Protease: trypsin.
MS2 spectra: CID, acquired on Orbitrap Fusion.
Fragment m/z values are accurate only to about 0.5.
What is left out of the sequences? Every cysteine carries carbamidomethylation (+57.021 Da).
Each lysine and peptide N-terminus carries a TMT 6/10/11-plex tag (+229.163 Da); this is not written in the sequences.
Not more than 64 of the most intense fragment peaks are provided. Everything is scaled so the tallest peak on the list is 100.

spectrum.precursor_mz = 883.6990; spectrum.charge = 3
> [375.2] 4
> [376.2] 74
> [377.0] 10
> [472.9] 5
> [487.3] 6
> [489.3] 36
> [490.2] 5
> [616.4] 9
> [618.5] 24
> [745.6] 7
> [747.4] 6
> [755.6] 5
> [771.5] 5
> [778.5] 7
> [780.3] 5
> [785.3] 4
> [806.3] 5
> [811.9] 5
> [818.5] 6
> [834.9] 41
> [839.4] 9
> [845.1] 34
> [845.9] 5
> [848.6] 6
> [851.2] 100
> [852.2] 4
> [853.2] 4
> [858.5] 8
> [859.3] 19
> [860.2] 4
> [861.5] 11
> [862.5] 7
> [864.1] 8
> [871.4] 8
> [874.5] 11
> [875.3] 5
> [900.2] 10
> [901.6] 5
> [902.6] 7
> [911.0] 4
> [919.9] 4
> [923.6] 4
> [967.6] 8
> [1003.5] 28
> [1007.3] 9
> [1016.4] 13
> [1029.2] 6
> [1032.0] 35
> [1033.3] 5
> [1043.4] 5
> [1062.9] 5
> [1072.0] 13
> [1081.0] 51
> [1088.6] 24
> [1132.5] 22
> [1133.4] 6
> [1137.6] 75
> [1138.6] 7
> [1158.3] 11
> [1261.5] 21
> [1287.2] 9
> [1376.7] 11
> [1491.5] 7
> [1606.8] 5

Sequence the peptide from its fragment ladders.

A neutral mass of 2648.075 Da follows from the precursor at m/z 883.6990 with charge 3+.

Here is the y series, read from the C-terminus and starting from water plus a proton (19.018):
y1 376.2: +357.2 = K(+229.16)
y2 489.3: +113.1 = L/I
y3 618.5: +129.2 = E
y4 747.4: +128.9 = E
y 1043.4: +296.0 = a gap of unknown composition
y 1158.3: +114.9 = D
From: last y ion; to: whole peptide (MH+); difference: 1490.8 = a gap of unknown composition

b series from the N-terminal end, starting value H+ (1.007):
b 487.3: +486.3 = a gap that may be A + W, or C(+57.02) + P, or E + Q, or R + T, after taking off the terminal +229.16 (this step gives no order)
b 616.4: +129.1 = E
b 874.5: +258.1 = tentatively E + E
b 1003.5: +129.0 = E
b 1132.5: +129.0 = E
b 1261.5: +129.0 = E
b 1376.7: +115.2 = D
b 1491.5: +114.8 = D
b 1606.8: +115.3 = D

These steps get as far as <486.3>E<258.1>EEEDDD<296.0>EELK, leaving the gaps open. Leu and Ile weigh the same, so both are written L.

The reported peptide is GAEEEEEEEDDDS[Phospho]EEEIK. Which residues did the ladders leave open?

The gap of 486.3 is [TMT6plex]-GAE, calculated 486.264.
The gap of 258.1 is EE, calculated 258.085.
The gap of 296.0 is S[Phospho]E, calculated 296.041.
The peptide's calculated mass is 2648.079 Da.

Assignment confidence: 0.99
Peak assignments: 376.2 = y1, 487.3 = b3, 489.3 = y2, 490.2 = y2 iso1, 616.4 = b4, 618.5 = y3, 747.4 = y4, 839.4 = y12-H3PO4++, 851.2 = precursor-H3PO4+++, 858.5 = y5-H2O, 874.5 = b6, 967.6 = b15-H3PO4++, 1003.5 = b7, 1007.3 = b15-H2O++, 1016.4 = b15++, 1032.0 = b16-H3PO4++, 1043.4 = y6, 1072.0 = b16-H2O++, 1081.0 = b16++, 1088.6 = b17-H3PO4++, 1132.5 = b8, 1133.4 = b8 iso1, 1137.6 = b17++, 1158.3 = y7, 1261.5 = b9, 1376.7 = b10, 1491.5 = b11, 1606.8 = b12